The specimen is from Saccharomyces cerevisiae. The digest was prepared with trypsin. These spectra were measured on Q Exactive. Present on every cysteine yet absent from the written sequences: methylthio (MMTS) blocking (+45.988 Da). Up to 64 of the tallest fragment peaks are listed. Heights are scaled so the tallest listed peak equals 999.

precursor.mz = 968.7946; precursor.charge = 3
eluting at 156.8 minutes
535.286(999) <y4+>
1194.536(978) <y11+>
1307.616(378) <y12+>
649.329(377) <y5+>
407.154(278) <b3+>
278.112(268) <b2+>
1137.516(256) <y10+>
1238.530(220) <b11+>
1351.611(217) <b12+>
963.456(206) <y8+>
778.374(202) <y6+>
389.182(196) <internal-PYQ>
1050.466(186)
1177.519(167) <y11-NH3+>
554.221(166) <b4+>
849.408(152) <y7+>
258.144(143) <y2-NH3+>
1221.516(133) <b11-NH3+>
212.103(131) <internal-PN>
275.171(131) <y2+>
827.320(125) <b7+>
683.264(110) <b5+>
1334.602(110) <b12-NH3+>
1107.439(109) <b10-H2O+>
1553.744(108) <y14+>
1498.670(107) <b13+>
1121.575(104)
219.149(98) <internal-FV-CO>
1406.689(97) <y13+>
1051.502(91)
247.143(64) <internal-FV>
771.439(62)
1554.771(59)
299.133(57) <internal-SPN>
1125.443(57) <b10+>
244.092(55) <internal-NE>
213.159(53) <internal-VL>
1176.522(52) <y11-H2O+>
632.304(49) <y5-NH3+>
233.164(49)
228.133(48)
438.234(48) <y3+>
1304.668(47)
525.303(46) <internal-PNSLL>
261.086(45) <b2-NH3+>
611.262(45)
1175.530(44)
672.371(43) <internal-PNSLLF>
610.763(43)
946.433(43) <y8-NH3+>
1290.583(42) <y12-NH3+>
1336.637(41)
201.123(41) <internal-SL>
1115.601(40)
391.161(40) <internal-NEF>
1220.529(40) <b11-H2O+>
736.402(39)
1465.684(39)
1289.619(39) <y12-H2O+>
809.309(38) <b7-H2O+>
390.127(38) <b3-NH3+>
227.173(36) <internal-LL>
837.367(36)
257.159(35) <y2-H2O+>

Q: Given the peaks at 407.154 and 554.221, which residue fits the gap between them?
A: The spacing comes out at 147.067. That corresponds to phenylalanine (F), residue mass 147.068.

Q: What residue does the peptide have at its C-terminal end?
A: It is lysine (K).

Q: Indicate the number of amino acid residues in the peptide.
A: It contains 26 residues.

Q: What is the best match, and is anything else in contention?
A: YNEFEGSPNSLLFVLGSSNAENPYQK (prob. 99%)

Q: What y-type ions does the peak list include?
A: y2, y3, y4, y5, y6, y7, y8, y10, y11, y12, y13 and y14.

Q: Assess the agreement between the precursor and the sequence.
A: The calculated m/z comes out at 968.7944, for an error of +0.2 ppm.

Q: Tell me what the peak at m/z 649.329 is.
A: For m/z 649.329, the assignment is y5+: the last 5 residues (NPYQK), charge 1+.